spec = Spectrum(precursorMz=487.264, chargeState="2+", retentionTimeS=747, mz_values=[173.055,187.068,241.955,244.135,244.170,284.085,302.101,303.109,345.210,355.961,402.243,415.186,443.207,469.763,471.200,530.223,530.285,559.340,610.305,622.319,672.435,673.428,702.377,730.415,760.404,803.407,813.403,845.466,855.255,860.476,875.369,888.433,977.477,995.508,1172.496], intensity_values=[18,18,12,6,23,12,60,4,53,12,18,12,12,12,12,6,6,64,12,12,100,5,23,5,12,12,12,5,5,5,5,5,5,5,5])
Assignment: DGEITITPK (99%)
Modifications: none; Theoretical neutral mass: 972.5128 Da; Backbone bonds with an ion: 5 of 8; Residues whose order the peaks leave open: D1-G2, T5-I6, P8-K9
Interpreted peaks: [(244.17, "y2"), (345.21, "y3"), (559.34, "y5"), (672.44, "y6"), (173.06, "b2"), (302.10, "b3"), (415.19, "b4"), (284.09, "b3-H2O")]

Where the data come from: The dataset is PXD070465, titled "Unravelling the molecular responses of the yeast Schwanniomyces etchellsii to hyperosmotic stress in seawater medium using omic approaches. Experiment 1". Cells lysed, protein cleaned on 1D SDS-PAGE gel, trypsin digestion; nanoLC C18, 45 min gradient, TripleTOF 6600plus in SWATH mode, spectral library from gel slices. Recorded for this sample: organism: Schwanniomyces etchellsii; strain: CECT 11406; material: yeast cells. Digestion of the proteins employed trypsin. The data come from TripleTOF 6600+.